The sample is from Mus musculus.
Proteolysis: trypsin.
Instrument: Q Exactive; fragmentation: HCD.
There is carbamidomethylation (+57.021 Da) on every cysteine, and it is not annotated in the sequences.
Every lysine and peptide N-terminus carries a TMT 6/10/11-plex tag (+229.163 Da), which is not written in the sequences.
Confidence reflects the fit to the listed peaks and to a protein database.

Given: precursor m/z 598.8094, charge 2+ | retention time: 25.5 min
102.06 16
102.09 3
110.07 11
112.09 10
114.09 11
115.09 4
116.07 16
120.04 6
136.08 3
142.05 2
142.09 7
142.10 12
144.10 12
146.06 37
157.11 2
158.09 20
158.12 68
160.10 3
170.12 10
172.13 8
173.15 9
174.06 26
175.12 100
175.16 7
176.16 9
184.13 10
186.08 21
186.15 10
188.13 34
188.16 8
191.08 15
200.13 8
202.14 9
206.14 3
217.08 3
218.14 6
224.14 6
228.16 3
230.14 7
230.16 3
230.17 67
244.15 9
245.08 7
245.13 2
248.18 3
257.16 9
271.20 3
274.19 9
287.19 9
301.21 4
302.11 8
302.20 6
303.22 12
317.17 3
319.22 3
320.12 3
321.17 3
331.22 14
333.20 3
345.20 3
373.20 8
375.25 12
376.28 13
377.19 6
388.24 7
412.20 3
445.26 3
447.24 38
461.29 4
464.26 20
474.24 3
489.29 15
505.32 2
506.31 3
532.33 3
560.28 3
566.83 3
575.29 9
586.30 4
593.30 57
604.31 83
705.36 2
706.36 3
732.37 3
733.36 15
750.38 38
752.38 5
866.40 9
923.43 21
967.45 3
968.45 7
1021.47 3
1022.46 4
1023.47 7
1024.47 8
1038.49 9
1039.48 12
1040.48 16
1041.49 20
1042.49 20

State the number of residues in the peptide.
Number of residues: 8.

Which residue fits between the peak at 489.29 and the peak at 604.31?
gap=115.02; residue=aspartate (D); residue mass=115.03

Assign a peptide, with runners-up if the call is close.
TGTDEW[+3.9949]VR
Match confidence: 90%

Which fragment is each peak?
{"imm E": 102.06, "imm R-17": 112.09, "y1-18": 157.11, "y1-17": 158.09, "y1": 175.12, "cleaved tag": 230.17, "y2-17": 257.16, "y2": 274.19, "a1": 303.22, "b1": 331.22, "b2": 388.24, "y3-17": 447.24, "a3": 461.29, "y3": 464.26, "b3": 489.29, "y4-18": 575.29, "b4-18": 586.30, "y4": 593.30, "b4": 604.31, "a5": 705.36, "b5": 733.36, "y7": 866.40, "b6": 923.43}

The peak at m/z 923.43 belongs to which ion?
At m/z 923.43: b6, corresponding to the first 6 residues (TGTDEW), charge 1+.

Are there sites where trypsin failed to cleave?
No missed cleavages.

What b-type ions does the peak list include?
b1, b2, b3, b4, b5 and b6.

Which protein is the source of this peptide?
Titin (Ttn, A2ASS6), residues 15814 to 15821.